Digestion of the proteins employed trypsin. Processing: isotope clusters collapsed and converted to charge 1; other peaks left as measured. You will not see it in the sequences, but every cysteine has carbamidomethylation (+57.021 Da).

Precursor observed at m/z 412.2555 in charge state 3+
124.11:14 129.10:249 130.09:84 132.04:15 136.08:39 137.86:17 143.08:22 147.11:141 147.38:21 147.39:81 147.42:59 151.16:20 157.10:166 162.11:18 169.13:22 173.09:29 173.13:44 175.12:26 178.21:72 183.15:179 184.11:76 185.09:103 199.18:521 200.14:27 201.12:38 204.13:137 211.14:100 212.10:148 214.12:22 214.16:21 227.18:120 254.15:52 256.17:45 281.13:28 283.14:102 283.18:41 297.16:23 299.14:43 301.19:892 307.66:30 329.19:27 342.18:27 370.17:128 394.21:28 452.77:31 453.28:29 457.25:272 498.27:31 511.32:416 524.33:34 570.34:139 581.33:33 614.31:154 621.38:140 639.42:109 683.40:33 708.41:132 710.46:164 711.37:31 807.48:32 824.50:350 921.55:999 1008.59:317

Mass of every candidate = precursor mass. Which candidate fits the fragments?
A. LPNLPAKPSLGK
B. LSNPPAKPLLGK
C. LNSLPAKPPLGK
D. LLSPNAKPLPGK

Option D. Tally of matched b and y ions: 3 for A, 4 for B, 6 for C and 11 for D.

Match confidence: very high
Explained peaks: 129.10 y1-18, 130.09 y1-17, 147.11 y1, 157.10 SP-28 internal, 173.13 LS-28 internal, 183.15 PL-28 internal, 184.11 PN-28 internal, 185.09 SP internal, 199.18 a2, 200.14 AK internal, 201.12 LS internal, 204.13 y2, 211.14 PL internal, 212.10 PN internal, 227.18 b2, 256.17 y5^2, 281.13 SPN-18 internal, 283.14 PNA internal, 283.18 y3-18, 299.14 SPN internal, 301.19 y3, 370.17 SPNA internal, 452.77 y9-17^2, 511.32 y5, 621.38 PNAKPL internal, 639.42 y6, 710.46 y7, 824.50 y8, 921.55 y9, 1008.59 y10